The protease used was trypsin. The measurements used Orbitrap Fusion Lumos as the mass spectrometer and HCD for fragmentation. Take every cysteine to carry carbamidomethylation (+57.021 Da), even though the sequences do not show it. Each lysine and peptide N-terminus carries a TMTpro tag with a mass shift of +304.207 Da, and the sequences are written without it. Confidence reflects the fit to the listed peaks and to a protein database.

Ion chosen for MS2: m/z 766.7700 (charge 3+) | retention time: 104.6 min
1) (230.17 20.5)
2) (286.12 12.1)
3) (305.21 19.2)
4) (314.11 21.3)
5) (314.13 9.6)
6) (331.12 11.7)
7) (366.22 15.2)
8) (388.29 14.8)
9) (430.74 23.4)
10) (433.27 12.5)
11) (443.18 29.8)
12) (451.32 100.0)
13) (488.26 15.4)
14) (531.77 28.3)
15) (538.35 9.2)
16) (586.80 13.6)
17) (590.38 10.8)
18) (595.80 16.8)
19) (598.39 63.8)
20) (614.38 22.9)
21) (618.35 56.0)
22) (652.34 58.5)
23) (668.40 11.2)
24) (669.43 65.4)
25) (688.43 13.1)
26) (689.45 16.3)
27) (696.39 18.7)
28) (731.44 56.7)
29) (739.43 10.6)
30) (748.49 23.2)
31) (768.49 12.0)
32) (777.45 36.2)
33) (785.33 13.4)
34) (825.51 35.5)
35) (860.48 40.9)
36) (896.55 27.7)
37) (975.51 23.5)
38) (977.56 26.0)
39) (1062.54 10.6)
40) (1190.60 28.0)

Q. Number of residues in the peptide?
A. Peptide length = 17 residues.

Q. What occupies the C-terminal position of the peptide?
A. Lysine [K].

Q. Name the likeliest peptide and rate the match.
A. QGGALEDSQLVAGVAFK (high)

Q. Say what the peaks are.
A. 305.21 is whole tag; 331.12 is internal DSQ; 433.27 is b1; 451.32 is y1; 598.39 is y2; 618.35 is b4; 669.43 is y3; 731.44 is b5; 768.49 is y4; 825.51 is y5; 860.48 is b6; 896.55 is y6; 975.51 is b7; 1062.54 is b8; 1190.60 is b9

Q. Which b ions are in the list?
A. b1, b4, b5, b6, b7, b8 and b9.